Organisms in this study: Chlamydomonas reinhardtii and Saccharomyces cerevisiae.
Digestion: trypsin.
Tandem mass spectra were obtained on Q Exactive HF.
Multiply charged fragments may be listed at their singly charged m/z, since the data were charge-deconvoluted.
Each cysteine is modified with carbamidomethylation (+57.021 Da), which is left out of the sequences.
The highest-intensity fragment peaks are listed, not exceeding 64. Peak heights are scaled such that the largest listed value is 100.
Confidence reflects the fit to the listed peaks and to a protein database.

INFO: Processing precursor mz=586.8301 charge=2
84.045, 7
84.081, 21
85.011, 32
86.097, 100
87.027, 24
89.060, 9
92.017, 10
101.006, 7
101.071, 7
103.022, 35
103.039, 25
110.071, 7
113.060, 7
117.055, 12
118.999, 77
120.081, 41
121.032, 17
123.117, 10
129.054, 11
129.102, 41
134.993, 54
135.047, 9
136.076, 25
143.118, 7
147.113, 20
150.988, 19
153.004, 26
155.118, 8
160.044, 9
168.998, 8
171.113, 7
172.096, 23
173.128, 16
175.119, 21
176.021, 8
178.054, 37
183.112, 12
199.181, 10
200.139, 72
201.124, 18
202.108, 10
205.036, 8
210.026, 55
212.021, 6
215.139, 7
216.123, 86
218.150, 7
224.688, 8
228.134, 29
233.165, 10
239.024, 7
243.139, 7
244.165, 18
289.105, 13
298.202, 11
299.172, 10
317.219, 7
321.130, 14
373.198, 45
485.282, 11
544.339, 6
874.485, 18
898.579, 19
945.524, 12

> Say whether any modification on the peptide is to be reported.
No, nothing to report.

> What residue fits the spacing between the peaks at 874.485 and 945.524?
Spacing 71.039 -> alanine (A), residue mass 71.037.

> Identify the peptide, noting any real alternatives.
NLATEVEVVAK
Estimated confidence: 0.99

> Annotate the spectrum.
84.045  immonium E-H2O
84.081  immonium K-NH3
86.097  immonium L/I
129.102  y1-H2O
147.113  y1
200.139  a2
201.124  y2-NH3
218.150  y2
228.134  b2
299.172  b3
317.219  y3
874.485  y8
945.524  y9

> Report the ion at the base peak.
m/z 86.097 = immonium L/I; the immonium ion of leucine or isoleucine.

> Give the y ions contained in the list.
y1, y2, y3, y8 and y9.

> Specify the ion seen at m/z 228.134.
m/z 228.134 is labelled b2, which refers to the first 2 residues (NL), charge 1+.

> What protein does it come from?
Poly(A) RNA polymerase protein 2 (PAP2, P53632, Saccharomyces cerevisiae), residues 265 to 275.